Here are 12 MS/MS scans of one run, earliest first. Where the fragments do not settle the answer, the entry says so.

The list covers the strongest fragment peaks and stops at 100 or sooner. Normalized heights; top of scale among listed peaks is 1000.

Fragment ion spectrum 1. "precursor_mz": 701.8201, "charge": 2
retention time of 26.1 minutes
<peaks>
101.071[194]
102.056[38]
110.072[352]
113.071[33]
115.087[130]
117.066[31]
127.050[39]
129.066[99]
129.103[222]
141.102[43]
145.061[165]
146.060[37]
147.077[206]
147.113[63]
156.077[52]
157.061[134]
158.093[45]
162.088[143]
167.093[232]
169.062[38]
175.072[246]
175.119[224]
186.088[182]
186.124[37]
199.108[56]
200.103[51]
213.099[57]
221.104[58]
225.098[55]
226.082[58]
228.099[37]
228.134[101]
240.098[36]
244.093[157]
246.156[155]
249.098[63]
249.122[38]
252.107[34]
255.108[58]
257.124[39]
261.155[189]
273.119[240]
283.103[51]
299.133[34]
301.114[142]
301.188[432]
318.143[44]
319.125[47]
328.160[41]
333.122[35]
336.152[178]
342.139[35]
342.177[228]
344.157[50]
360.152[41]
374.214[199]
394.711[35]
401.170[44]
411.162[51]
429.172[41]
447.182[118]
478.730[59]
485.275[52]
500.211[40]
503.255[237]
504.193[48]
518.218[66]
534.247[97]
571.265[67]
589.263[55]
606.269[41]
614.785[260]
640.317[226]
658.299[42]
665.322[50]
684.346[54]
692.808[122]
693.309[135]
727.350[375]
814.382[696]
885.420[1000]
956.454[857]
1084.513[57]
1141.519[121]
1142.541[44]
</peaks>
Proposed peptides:
1. SSSGQAASSHEQAR (near certain, 99%)
Precursor error: +1.7 ppm
Cleavages seen: 13 of 13
Source protein: Filaggrin (FLG, P20930)
Cleavage: one end was not made by the enzyme
Identified fragments: {"101.071": "Q immonium", "102.056": "E immonium", "110.072": "H immonium", "117.066": "internal SG-CO", "127.050": "internal SG-H2O", "145.061": "internal SG", "147.077": "a2", "157.061": "b2-H2O", "158.093": "y1-NH3", "175.072": "b2", "175.119": "y1", "186.088": "internal GQ", "200.103": "internal QA", "225.098": "internal SH", "244.093": "b3-H2O", "246.156": "y2", "255.108": "internal SGQ-H2O", "257.124": "internal GQA", "273.119": "internal SGQ", "301.114": "b4-H2O", "319.125": "b4", "328.160": "internal GQAA", "344.157": "internal SGQA", "360.152": "internal SSGQ", "374.214": "y3", "429.172": "b5-H2O", "447.182": "b5", "478.730": "y9++", "500.211": "b6-H2O", "503.255": "y4", "518.218": "b6", "534.247": "y10-NH3++", "571.265": "y11++", "589.263": "b7", "606.269": "y12-NH3++", "614.785": "y12++", "640.317": "y5", "658.299": "y13++", "692.808": "parent-H2O++", "693.309": "parent-NH3++", "727.350": "y6", "814.382": "y7", "885.420": "y8", "956.454": "y9", "1084.513": "y10", "1141.519": "y11"}

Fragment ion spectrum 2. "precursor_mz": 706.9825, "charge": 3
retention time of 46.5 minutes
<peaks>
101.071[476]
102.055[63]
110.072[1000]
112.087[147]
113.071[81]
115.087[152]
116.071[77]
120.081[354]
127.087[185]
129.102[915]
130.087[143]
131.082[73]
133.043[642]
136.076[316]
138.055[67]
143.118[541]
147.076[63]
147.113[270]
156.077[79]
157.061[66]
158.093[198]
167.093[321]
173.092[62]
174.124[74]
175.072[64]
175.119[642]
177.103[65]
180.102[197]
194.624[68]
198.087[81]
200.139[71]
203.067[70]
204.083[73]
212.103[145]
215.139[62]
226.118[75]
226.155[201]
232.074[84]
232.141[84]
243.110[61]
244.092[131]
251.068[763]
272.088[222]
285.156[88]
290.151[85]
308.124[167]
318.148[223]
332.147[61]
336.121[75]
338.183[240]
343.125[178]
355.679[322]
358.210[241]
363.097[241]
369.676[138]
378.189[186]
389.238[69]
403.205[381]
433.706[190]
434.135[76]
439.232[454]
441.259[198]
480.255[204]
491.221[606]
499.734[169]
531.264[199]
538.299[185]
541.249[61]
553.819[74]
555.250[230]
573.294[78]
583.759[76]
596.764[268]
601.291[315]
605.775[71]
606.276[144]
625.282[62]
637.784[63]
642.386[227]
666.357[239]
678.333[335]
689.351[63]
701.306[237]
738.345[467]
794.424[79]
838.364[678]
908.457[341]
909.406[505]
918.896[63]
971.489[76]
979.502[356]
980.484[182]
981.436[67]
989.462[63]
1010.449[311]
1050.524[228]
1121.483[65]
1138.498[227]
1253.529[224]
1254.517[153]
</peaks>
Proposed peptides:
1. [Carbamidomethyl]-RVQC[Carbamidomethyl]HQDQTAC[Carbamidomethyl]FQGNGR (likely, 75%)
Identified fragments: {"101.071": "Q immonium", "110.072": "H immonium", "112.087": "R-NH3 immonium", "120.081": "F immonium", "133.043": "C(cam) immonium", "158.093": "y1-NH3", "175.119": "y1", "232.141": "y2", "369.676": "b5++", "403.205": "y4", "433.706": "b6++", "441.259": "b3", "491.221": "b7++", "531.264": "y5", "555.250": "b8++", "573.294": "a4", "596.764": "b9-H2O++", "601.291": "b4", "605.775": "b9++", "678.333": "y6", "701.306": "parent-NH3+++", "738.345": "b5", "838.364": "y7", "909.406": "y8", "981.436": "b7", "1010.449": "y9", "1121.483": "y10-NH3", "1138.498": "y10", "1253.529": "y11"}

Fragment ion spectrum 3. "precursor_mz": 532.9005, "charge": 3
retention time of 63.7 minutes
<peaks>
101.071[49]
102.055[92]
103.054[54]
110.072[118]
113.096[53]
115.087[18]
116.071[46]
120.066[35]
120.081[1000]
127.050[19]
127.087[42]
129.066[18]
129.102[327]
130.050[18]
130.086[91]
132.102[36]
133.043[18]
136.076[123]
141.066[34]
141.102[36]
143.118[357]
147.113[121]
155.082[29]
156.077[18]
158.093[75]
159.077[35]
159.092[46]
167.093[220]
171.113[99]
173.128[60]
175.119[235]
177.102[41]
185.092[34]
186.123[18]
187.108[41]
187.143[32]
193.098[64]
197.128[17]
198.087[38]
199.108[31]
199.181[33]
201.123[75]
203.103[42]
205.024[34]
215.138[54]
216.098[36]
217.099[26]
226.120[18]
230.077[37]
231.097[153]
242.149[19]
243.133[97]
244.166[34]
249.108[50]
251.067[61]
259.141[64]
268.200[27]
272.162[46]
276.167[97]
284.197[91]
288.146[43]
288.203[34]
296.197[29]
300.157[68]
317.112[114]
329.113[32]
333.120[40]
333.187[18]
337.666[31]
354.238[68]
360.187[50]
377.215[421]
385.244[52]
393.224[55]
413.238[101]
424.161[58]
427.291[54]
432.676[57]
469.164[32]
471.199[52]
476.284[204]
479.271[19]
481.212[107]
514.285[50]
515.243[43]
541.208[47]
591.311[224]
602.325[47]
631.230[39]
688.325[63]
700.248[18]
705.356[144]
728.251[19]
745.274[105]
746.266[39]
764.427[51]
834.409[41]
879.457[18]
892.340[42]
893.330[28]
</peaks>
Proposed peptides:
1. [Carbamidomethyl]-FEHC[Carbamidomethyl]NFNDVTTR (toss-up, 60%)
2. FEH[Carbamidomethyl]C[Carbamidomethyl]NFNDVTTR (long shot, 15%)
Positional isomers that this scan does not fully resolve.
Identified fragments, taking the likeliest candidate: {"102.055": "E immonium", "110.072": "H immonium", "120.081": "F immonium", "133.043": "C(cam) immonium", "158.093": "y1-NH3", "175.119": "y1", "177.102": "a1", "259.141": "y2-NH3", "276.167": "y2", "360.187": "y3-NH3", "377.215": "y3", "471.199": "b3", "476.284": "y4", "591.311": "y5", "631.230": "b4", "688.325": "y6-NH3", "705.356": "y6", "728.251": "b5-NH3", "745.274": "b5", "834.409": "y7-H2O", "892.340": "b6"}

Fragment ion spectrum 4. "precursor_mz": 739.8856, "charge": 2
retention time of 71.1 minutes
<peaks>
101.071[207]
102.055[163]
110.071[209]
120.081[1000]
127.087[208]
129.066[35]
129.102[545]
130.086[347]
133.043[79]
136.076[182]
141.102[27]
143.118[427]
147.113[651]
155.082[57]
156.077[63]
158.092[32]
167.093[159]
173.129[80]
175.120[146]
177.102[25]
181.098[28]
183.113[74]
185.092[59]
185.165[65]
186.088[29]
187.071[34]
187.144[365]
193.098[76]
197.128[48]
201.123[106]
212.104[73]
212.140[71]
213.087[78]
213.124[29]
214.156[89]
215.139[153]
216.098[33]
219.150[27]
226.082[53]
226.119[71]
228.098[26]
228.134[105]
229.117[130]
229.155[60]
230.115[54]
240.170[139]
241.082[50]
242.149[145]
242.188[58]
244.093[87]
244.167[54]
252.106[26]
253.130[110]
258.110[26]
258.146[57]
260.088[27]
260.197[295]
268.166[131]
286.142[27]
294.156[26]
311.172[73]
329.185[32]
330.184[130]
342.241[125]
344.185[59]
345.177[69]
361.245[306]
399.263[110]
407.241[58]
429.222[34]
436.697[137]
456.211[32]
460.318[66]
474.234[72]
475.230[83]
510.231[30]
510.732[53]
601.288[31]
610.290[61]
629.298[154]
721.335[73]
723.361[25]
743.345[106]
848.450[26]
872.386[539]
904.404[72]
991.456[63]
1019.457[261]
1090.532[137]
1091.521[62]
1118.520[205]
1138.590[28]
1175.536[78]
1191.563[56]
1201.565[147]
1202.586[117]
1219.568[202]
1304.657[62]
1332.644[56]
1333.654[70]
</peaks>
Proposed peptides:
1. [Carbamidomethyl]-RTNAENEFVTIK (long shot, 25%)
2. RTNAE[Carbamidomethyl]NEFVTIK (long shot, 5%)
Positional isomers that this scan does not fully resolve.
Identified fragments, taking the likeliest candidate: {"102.055": "E immonium", "120.081": "F immonium", "129.102": "y1-H2O", "130.086": "y1-NH3", "147.113": "y1", "242.188": "y2-H2O", "260.197": "y2", "361.245": "y3", "429.222": "b3", "436.697": "b7++", "460.318": "y4", "510.231": "b8++", "601.288": "b10-H2O++", "610.290": "b10++", "629.298": "b5", "743.345": "b6", "872.386": "b7", "991.456": "a8", "1019.457": "b8", "1090.532": "a9", "1118.520": "b9", "1201.565": "b10-H2O", "1219.568": "b10", "1304.657": "a11", "1332.644": "b11", "1333.654": "b11 isotope"}

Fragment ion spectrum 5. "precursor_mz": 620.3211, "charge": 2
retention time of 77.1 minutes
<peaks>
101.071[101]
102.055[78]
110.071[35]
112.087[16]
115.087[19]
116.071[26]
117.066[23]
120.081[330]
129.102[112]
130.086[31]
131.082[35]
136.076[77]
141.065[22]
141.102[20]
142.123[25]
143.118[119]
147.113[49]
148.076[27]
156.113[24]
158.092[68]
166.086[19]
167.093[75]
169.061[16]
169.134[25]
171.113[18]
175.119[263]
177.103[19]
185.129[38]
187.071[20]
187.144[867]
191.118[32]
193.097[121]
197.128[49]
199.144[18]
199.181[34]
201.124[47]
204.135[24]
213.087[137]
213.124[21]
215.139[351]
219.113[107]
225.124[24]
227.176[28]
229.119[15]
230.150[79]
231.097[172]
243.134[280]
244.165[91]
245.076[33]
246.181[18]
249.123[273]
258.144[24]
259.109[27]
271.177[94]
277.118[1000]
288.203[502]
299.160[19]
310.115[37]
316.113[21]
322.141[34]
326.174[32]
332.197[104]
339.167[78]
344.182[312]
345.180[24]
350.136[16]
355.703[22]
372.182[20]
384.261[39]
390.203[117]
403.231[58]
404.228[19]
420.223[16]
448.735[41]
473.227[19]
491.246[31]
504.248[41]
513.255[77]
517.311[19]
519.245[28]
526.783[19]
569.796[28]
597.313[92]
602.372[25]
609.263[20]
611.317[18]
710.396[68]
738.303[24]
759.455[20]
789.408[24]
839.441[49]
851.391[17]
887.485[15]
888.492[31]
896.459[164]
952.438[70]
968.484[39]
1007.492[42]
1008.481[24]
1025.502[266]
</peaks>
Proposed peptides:
1. TLEGELH[Carbamidomethyl]DLR (likely, 75%)
Identified fragments: {"102.055": "E immonium", "110.071": "H immonium", "112.087": "R-NH3 immonium", "158.092": "y1-NH3", "169.061": "internal EG-H2O", "175.119": "y1", "187.071": "internal EG", "187.144": "a2", "197.128": "b2-H2O", "201.124": "internal DL-CO", "215.139": "b2", "225.124": "internal LE-H2O", "229.119": "internal DL", "243.134": "internal LE", "271.177": "y2-NH3", "288.203": "y2", "310.115": "internal H[Carbamidomethyl]D", "316.113": "internal EGE", "326.174": "b3-H2O", "344.182": "b3", "355.703": "y5++", "403.231": "y3", "420.223": "y6++", "448.735": "y7++", "504.248": "y8-H2O++", "513.255": "y8++", "569.796": "y9++", "597.313": "y4", "611.317": "parent-H2O++", "710.396": "y5", "839.441": "y6", "896.459": "y7", "952.438": "b8", "1007.492": "y8-H2O", "1008.481": "y8-NH3", "1025.502": "y8"}

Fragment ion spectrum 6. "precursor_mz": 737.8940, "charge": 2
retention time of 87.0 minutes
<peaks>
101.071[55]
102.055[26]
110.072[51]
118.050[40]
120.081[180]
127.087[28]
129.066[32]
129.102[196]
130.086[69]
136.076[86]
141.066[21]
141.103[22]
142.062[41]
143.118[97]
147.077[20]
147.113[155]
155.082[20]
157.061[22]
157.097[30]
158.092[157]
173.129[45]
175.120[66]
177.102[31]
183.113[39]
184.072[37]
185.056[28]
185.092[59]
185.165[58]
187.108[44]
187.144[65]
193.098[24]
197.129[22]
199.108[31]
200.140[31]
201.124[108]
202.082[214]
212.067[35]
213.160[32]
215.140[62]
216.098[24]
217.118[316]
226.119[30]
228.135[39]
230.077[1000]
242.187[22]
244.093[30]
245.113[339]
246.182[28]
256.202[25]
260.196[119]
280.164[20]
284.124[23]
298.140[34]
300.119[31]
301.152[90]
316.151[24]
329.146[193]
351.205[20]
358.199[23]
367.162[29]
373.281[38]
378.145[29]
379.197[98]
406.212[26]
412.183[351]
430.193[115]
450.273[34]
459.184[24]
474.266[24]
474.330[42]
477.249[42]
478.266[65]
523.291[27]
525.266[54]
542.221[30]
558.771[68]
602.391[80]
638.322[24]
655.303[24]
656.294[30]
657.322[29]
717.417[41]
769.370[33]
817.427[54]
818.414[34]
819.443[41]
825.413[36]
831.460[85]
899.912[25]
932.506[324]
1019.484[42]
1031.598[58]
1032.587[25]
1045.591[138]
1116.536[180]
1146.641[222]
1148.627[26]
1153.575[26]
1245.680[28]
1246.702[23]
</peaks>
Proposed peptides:
1. [Carbamidomethyl]-GDVTITNDGATILK (likely, 75%)
Identified fragments: {"101.071": "internal GA-CO", "129.066": "internal GA", "129.102": "y1-H2O", "130.086": "y1-NH3", "147.113": "y1", "173.129": "internal VT-CO", "183.113": "internal VT-H2O", "187.144": "internal TI-CO", "197.129": "internal TI-H2O", "201.124": "internal VT", "202.082": "a2", "212.067": "b2-H2O", "215.140": "internal TI", "216.098": "internal TN", "230.077": "b2", "242.187": "y2-H2O", "244.093": "internal DGA", "260.196": "y2", "298.140": "internal DVT-H2O", "301.152": "a3", "316.151": "internal DVT", "329.146": "b3", "373.281": "y3", "412.183": "b4-H2O", "430.193": "b4", "474.330": "y4", "525.266": "b5-H2O", "602.391": "y6", "717.417": "y7", "831.460": "y8", "932.506": "y9", "1045.591": "y10", "1146.641": "y11"}

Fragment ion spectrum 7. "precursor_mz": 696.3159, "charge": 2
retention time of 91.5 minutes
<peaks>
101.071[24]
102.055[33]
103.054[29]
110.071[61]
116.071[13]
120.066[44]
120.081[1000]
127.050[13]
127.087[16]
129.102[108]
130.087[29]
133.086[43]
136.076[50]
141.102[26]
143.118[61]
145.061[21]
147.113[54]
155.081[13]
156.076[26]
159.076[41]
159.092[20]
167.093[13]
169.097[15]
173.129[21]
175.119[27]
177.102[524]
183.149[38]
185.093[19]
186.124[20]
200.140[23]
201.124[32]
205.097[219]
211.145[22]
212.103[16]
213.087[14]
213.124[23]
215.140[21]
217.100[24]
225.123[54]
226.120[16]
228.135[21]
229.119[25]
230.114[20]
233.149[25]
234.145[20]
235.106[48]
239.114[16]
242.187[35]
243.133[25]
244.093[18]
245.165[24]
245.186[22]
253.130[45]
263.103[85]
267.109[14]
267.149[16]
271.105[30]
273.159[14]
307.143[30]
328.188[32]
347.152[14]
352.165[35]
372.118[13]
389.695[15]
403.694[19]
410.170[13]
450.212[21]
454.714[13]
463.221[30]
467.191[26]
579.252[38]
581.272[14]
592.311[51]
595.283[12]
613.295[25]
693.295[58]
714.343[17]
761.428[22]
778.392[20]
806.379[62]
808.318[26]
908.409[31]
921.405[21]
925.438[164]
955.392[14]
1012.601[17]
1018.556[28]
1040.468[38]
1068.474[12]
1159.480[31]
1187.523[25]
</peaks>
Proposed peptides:
1. GFFDPNTHENLT (near certain, 99%)
Precursor error: +1.4 ppm
Cleavages seen: 7 of 11
Cleavage: one end was not made by the enzyme
Identified fragments: {"102.055": "y1-H2O", "110.071": "H immonium", "120.066": "y1", "120.081": "F immonium", "177.102": "a2", "185.093": "internal DP-CO", "200.140": "internal NL-CO", "205.097": "b2", "212.103": "internal PN", "213.087": "internal DP", "215.140": "y2-H2O", "228.135": "internal NL", "233.149": "y2", "235.106": "internal FD-CO", "239.114": "internal TH", "244.093": "internal EN", "263.103": "internal FD", "267.109": "internal HE", "352.165": "b3", "410.170": "internal FFD", "450.212": "internal PNTH", "454.714": "y8-NH3++", "463.221": "y8++", "467.191": "b4", "579.252": "internal PNTHE", "595.283": "y5-H2O", "613.295": "y5", "693.295": "internal PNTHEN", "714.343": "y6", "908.409": "y8-NH3", "925.438": "y8", "1040.468": "y9", "1159.480": "b10", "1187.523": "y10"}

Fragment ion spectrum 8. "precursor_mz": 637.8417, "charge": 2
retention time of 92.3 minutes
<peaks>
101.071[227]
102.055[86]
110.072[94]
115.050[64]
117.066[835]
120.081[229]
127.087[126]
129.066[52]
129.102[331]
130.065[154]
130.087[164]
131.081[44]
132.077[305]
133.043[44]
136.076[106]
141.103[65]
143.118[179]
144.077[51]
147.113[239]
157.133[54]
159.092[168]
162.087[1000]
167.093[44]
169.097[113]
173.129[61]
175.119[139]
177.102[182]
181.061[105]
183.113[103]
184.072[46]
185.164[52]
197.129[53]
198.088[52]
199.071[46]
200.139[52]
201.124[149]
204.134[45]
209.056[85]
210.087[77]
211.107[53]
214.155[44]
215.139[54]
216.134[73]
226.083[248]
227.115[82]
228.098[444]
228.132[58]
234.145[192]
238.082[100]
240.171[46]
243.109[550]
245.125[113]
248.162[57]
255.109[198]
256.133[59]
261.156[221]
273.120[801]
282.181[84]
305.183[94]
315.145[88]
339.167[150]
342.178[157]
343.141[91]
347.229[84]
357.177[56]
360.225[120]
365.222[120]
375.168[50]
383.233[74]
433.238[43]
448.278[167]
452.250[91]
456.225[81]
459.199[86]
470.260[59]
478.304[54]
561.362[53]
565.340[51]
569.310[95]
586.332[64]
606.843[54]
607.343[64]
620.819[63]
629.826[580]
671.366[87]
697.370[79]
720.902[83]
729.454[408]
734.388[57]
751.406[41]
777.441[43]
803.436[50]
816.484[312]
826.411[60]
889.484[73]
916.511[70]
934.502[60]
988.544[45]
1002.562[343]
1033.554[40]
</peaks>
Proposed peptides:
1. [Carbamidomethyl]-SQWSPALTISK (likely, 75%)
Identified fragments: {"101.071": "Q immonium", "117.066": "a1", "129.102": "y1-H2O", "130.087": "y1-NH3", "147.113": "y1", "159.092": "W immonium", "216.134": "y2-H2O", "234.145": "y2", "245.125": "a2", "255.109": "b2-H2O", "273.120": "b2", "282.181": "internal PAL", "347.229": "y3", "448.278": "y4", "459.199": "b3", "561.362": "y5", "729.454": "y7", "816.484": "y8", "1002.562": "y9"}

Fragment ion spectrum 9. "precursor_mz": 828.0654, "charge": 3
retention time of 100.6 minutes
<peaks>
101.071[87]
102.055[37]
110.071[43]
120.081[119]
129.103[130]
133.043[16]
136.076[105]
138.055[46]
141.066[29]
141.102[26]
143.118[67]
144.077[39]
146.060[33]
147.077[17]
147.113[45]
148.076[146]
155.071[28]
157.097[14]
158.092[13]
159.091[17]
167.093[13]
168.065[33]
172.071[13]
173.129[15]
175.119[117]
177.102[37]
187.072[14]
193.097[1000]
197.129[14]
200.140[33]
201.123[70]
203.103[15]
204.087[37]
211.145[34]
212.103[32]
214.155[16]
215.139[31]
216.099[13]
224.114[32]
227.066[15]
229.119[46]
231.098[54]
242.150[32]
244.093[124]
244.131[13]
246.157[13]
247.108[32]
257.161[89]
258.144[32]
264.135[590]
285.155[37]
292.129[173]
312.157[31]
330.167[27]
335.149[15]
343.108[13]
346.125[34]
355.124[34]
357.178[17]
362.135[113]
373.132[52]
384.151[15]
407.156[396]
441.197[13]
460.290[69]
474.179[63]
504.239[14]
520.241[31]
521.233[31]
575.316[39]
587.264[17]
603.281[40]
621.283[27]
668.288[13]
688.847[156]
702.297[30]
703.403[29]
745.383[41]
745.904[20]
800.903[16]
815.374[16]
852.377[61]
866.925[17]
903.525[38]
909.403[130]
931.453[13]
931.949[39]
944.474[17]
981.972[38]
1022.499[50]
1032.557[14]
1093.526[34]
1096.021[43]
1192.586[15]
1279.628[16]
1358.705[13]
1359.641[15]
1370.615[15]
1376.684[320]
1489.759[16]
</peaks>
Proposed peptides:
1. [Carbamidomethyl]-YADLTEDQLPSC[Carbamidomethyl]ESLKDTIAR (likely, 70%)
Identified fragments: {"101.071": "Q immonium", "102.055": "E immonium", "133.043": "C(cam) immonium", "136.076": "Y immonium", "158.092": "y1-NH3", "173.129": "internal SL-CO", "175.119": "y1", "187.072": "internal AD", "193.097": "a1", "197.129": "internal LT-H2O", "201.123": "internal SL", "203.103": "internal TE-CO", "211.145": "internal LP", "214.155": "internal QL-CO", "215.139": "internal LT", "216.099": "internal DQ-CO", "229.119": "internal DL", "231.098": "internal TE", "242.150": "internal QL", "244.093": "internal DQ", "244.131": "internal KD", "246.157": "y2", "264.135": "a2", "292.129": "b2", "312.157": "internal DLT-H2O", "330.167": "internal DLT", "346.125": "internal TED", "355.124": "internal EDQ-H2O", "357.178": "internal DQL", "373.132": "internal EDQ", "407.156": "b3", "460.290": "y4", "520.241": "b4", "575.316": "y5", "603.281": "b5-H2O", "621.283": "b5", "688.847": "y12++", "703.403": "y6", "745.383": "y13++", "800.903": "y14-NH3++", "866.925": "y15++", "903.525": "y8", "931.453": "y16++", "981.972": "y17++", "1032.557": "y9", "1096.021": "y19++", "1192.586": "y10", "1279.628": "y11", "1359.641": "y12-NH3", "1376.684": "y12", "1489.759": "y13"}

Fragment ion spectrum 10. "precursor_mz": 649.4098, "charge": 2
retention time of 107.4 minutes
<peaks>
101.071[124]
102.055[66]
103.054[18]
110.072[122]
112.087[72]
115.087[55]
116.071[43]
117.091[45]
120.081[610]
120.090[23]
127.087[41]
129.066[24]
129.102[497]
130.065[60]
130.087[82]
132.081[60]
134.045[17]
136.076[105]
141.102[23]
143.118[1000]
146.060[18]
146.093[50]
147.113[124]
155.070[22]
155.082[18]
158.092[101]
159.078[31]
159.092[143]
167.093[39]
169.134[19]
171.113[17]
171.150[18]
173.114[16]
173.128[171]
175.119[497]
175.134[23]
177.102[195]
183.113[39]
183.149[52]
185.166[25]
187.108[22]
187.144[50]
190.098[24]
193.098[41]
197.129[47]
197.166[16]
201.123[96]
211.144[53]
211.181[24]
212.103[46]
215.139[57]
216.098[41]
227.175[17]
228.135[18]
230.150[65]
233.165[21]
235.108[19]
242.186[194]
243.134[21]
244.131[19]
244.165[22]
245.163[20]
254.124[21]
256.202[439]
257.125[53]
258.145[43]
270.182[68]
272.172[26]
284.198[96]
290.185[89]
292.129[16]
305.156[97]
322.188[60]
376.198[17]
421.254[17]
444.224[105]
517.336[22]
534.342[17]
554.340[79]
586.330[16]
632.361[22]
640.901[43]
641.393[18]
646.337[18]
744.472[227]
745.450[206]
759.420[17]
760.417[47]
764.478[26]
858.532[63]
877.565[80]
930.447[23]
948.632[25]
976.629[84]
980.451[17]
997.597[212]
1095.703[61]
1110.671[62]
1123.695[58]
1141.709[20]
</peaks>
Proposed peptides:
1. [Carbamidomethyl]-LINRPIIVFR (very likely, 85%)
Precursor error: +1.6 ppm
Cleavages seen: 7 of 9
Source protein: Fascin (FSCN1, Q16658)
Identified fragments: {"112.087": "R-NH3 immonium", "120.081": "F immonium", "143.118": "a1", "158.092": "y1-NH3", "171.113": "b1", "175.119": "y1", "183.149": "internal PI-CO", "211.144": "internal PI", "227.175": "internal II", "228.135": "internal IN", "256.202": "a2", "284.198": "b2", "305.156": "y2-NH3", "322.188": "y2", "421.254": "y3", "534.342": "y4", "554.340": "b4", "640.901": "parent-NH3++", "744.472": "y6", "764.478": "b6", "877.565": "b7", "948.632": "a8", "976.629": "b8", "997.597": "y8-NH3", "1095.703": "a9", "1110.671": "y9-NH3", "1123.695": "b9"}

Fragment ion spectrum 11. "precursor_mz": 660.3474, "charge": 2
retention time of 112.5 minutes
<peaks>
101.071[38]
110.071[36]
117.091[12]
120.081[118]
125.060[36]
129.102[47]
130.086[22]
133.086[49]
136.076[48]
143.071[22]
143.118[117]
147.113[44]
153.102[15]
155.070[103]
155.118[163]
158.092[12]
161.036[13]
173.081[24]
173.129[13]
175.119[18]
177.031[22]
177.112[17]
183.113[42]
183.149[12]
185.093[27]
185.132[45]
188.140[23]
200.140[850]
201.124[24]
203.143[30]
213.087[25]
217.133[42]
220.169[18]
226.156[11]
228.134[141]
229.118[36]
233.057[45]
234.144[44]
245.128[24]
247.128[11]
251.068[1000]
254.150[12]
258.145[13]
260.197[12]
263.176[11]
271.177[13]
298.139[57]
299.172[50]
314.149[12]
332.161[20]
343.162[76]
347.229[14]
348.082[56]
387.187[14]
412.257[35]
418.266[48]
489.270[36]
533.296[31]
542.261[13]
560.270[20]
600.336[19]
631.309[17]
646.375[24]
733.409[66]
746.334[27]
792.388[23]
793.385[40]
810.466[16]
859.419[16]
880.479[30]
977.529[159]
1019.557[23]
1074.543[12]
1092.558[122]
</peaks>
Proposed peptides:
1. [Carbamidomethyl]-GIDPFSLDALSK (likely, 65%)
Identified fragments: {"120.081": "F immonium", "129.102": "y1-H2O", "130.086": "y1-NH3", "147.113": "y1", "173.129": "internal SL-CO", "183.113": "internal SL-H2O", "185.093": "internal DP-CO", "200.140": "a2", "201.124": "internal SL", "213.087": "internal DP", "217.133": "internal PF-CO", "228.134": "b2", "229.118": "internal ID", "234.144": "y2", "245.128": "internal PF", "314.149": "internal PFS-H2O", "332.161": "internal PFS", "343.162": "b3", "347.229": "y3", "387.187": "internal SLDA", "418.266": "y4", "489.270": "y9++", "533.296": "y5", "560.270": "internal PFSLD", "631.309": "internal PFSLDA", "646.375": "y6", "733.409": "y7", "880.479": "y8", "977.529": "y9", "1074.543": "y10-H2O", "1092.558": "y10"}

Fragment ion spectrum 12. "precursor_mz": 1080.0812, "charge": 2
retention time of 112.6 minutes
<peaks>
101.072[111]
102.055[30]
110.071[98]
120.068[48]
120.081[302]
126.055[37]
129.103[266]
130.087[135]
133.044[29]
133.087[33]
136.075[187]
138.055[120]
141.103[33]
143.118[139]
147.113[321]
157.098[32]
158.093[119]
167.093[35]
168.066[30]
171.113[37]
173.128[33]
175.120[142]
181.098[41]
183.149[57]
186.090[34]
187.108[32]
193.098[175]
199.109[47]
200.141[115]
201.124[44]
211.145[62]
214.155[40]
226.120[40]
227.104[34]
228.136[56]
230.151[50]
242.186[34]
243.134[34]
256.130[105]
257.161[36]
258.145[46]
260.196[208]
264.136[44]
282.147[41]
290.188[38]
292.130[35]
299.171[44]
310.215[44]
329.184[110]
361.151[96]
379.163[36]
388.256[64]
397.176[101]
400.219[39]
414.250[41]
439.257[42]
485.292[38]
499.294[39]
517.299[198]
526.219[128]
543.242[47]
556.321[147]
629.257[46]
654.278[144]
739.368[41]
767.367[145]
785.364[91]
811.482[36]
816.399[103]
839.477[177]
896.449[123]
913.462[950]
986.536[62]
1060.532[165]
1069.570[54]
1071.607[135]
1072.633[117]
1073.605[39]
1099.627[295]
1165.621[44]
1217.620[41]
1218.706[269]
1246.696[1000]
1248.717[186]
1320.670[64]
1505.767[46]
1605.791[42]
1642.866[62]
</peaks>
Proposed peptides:
1. [Carbamidomethyl]-RTVAAPSVFIFPPSDEQLK (toss-up, 55%)
Identified fragments: {"101.072": "Q immonium", "102.055": "E immonium", "120.081": "F immonium", "129.103": "y1-H2O", "130.087": "y1-NH3", "143.118": "internal VA-CO", "147.113": "y1", "171.113": "internal VA", "173.128": "internal TV-CO", "187.108": "internal SV", "201.124": "internal TV", "242.186": "y2-H2O", "256.130": "internal APS", "260.196": "y2", "264.136": "internal PPS-H2O", "282.147": "internal PPS", "388.256": "y3", "414.250": "b3", "485.292": "b4", "499.294": "y4-H2O", "517.299": "y4", "556.321": "b5", "654.278": "internal PPSDEQ", "811.482": "a8", "816.399": "y7", "839.477": "b8", "896.449": "y8-NH3", "913.462": "y8", "986.536": "b9", "1060.532": "y9", "1099.627": "b10", "1218.706": "a11", "1246.696": "b11", "1320.670": "y11", "1642.866": "b15"}

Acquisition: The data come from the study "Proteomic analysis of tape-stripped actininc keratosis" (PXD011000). Species sampled: Homo sapiens. Sample details: material: skin stratum corneum (tape strip); clinical group: actinic keratosis lesion. Proteins were cut into peptides with trypsin. Fragment spectra were generated by HCD and measured on Q Exactive.